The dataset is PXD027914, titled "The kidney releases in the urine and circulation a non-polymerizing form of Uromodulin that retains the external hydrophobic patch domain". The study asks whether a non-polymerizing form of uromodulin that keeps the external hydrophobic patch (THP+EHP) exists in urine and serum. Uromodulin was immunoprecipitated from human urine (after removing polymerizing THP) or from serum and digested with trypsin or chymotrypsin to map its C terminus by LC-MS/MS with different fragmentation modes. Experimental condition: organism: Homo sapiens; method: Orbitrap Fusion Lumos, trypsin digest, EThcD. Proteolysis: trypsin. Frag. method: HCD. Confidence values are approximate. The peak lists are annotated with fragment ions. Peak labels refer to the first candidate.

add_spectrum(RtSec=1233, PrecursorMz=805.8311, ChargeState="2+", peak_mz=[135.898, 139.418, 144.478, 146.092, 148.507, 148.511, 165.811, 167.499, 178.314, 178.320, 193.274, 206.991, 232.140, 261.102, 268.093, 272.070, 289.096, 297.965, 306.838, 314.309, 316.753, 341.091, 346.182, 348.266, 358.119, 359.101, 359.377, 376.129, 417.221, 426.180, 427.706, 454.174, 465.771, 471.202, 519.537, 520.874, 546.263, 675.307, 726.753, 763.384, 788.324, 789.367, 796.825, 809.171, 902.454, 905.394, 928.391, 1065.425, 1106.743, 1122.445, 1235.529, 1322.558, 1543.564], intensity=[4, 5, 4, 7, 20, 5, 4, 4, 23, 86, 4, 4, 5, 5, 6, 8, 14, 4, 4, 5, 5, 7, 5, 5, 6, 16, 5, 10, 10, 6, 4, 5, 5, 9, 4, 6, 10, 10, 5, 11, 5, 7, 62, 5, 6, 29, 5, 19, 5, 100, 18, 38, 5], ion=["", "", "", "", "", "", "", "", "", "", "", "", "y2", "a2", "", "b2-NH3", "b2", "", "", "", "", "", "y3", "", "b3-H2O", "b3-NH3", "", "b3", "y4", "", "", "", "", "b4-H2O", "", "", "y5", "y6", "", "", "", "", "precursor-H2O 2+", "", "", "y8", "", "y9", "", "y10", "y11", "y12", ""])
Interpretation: QC(+57.02)SIGC(+57.02)TEEEANGR
Probability: 0.99
PTMs: carbamidomethylation on C2 and carbamidomethylation on C6
Error: +1.0 ppm
Intensity explained: 56%
Bond coverage: 10 of 13
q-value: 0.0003
Neutral mass: 1609.648 Da
Order not fixed by the main ion series: Q1-C2, T7-E8, G13-R14